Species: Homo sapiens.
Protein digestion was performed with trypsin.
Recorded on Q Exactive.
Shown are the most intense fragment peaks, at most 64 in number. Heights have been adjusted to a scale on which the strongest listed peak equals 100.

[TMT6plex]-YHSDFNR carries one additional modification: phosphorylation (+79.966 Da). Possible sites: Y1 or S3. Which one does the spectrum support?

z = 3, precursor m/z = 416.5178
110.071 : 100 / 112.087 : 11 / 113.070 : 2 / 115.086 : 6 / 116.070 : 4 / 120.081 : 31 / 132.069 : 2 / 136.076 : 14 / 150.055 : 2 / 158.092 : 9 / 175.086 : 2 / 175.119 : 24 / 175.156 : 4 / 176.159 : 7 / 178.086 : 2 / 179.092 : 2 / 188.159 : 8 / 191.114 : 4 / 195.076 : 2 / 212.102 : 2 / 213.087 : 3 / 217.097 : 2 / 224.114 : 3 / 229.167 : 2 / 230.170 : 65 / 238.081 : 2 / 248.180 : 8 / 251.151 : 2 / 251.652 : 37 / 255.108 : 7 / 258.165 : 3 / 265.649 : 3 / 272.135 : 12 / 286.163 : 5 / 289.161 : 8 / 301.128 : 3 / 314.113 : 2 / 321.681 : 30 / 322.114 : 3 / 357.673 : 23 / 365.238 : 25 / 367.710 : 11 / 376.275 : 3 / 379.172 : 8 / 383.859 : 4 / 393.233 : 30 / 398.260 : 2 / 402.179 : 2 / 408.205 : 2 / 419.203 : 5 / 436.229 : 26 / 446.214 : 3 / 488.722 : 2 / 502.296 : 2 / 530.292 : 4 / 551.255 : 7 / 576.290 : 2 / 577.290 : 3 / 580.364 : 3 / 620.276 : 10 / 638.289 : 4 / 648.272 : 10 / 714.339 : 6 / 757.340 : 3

Judged by b2²⁺ at 265.649, b1 at 393.233 and b2 at 530.292, the fit is to S3 and not to Y1. Site = S3; peptide = [TMT6plex]-YHS[Phospho]DFNR.

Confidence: 99%
Peaks accounted for: 175.119: y1 +R, 289.161: y2 +N, 436.229: y3 +F, 551.255: y4 +D, 393.233: b1 +[TMT6plex]-Y, 530.292: b2 +H, 265.649: b2²⁺, 158.092: y1-NH3, 272.135: y2-NH3, 419.203: y3-NH3, 620.276: y5-H3PO4, 757.340: y6-H3PO4, 379.172: y6-H3PO4²⁺, 714.339: b4-H3PO4, 357.673: b4-H3PO4²⁺, 365.238: a1, 502.296: a2, 383.859: precursor-H3PO4³⁺, 110.071: Imm-H, 112.087: Imm-R-NH3, 120.081: Imm-F, 136.076: Imm-Y, 230.170: intact tag